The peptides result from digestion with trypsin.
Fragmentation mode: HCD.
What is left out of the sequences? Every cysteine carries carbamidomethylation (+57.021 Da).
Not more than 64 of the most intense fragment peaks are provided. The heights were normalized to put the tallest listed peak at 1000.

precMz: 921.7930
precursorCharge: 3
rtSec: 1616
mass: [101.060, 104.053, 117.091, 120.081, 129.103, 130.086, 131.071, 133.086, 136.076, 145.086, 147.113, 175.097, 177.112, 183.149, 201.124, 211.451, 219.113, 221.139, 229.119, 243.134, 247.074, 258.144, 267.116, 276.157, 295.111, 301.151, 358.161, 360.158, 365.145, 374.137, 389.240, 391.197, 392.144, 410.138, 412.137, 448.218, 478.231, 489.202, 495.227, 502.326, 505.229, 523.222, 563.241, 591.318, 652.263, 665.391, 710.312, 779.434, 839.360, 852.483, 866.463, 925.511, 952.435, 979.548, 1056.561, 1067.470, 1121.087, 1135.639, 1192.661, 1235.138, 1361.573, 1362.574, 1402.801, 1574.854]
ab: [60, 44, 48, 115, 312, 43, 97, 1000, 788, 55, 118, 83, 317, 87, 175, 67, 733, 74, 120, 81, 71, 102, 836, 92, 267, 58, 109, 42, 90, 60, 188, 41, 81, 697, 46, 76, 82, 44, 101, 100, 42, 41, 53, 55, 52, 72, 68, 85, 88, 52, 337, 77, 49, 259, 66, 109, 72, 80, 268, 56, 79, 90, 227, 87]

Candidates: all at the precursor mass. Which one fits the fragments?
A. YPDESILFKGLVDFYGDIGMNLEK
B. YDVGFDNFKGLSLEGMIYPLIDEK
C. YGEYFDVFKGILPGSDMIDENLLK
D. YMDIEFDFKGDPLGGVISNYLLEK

D; YMDIEFDFKGDPLGGVISNYLLEK.

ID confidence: 99%
Annotated peaks:
mz,ion
147.113,y1
276.157,y2
389.240,y3
502.326,y4
665.391,y5
779.434,y6
866.463,y7
979.548,y8
1135.639,y10
1192.661,y11
1402.801,y13
1574.854,y15
925.511,y17 2+
1056.561,y19 2+
1121.087,y20 2+
1235.138,y22 2+
295.111,b2
410.138,b3
523.222,b4
652.263,b5
1361.573,b11
129.103,y1-H2O
130.086,y1-NH3
258.144,y2-H2O
267.116,a2
495.227,a4
201.124,internal IS
229.119,internal DI
243.134,internal IE
247.074,internal MD
301.151,internal KGD
358.161,internal DIE
360.158,internal MDI
365.145,internal SNY
374.137,internal EFD-H2O
391.197,internal DFK
392.144,internal EFD
448.218,internal DFKG
478.231,internal ISNY
489.202,internal MDIE
505.229,internal DIEF
104.053,immonium M
120.081,immonium F
136.076,immonium Y
1362.574,b11 iso1